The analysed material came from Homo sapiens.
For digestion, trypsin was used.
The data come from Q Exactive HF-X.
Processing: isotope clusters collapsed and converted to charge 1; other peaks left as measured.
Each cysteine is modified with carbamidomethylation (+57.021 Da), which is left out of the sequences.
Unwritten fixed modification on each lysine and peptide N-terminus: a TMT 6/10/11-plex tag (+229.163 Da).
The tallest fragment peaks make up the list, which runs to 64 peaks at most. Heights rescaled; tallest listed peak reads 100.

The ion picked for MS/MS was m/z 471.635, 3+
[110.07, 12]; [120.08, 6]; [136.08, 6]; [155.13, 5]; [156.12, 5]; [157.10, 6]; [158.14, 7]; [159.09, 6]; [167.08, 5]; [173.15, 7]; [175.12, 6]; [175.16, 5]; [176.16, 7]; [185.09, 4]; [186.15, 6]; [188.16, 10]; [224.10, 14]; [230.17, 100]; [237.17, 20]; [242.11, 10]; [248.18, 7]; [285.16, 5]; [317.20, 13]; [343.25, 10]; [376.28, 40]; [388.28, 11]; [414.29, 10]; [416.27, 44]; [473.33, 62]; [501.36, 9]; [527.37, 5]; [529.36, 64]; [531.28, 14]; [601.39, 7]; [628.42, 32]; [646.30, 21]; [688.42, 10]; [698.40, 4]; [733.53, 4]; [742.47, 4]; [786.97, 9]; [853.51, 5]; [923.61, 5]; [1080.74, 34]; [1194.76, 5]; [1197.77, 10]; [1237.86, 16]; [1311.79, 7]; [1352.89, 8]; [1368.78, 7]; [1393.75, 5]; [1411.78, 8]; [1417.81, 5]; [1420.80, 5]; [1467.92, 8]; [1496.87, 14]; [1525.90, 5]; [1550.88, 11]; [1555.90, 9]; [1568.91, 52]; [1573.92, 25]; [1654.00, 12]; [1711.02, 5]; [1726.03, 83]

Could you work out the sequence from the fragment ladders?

The precursor, m/z 471.635 with charge state 3+, has neutral mass 1411.883 Da.

y series (read from the C-terminus; start 19.018, water plus a proton):
y1 376.28: +357.26 = K(+229.16)
y2 473.33: +97.05 = P
y ion 601.39: +128.06 = a gap that could be Q, or A + G
y ion 688.42: +87.03 = S
Taking the last y ion from MH+ leaves 724.47 = an open gap

b ladder as read from the N-terminus, with a proton (1.007) as the base:
b1 317.20: +316.19 = S with the terminal +229.16
b2 416.27: +99.07 = V
b3 529.36: +113.09 = L/I
b4 628.42: +99.06 = V

The complement of y 688.42 lies 97.06 from b 628.42: P

Reading, N- to C-terminus: SVLVPS<128.06>PK (unresolved stretches are given as masses). Each L may be isoleucine.

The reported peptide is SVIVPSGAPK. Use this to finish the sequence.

128.06 Da is GA, whose residues add up to 128.059.
Peptide mass: 1411.880 Da (calculated).

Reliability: high, 99%
Marked peaks:
230.17 → intact tag
529.36 → b3
473.33 → y2
416.27 → b2
376.28 → y1
628.42 → b4
237.17 → y2^2+
224.10 → internal PSG-H2O
317.20 → b1
388.28 → a2
242.11 → internal PSG
688.42 → y5
501.36 → a3
601.39 → y4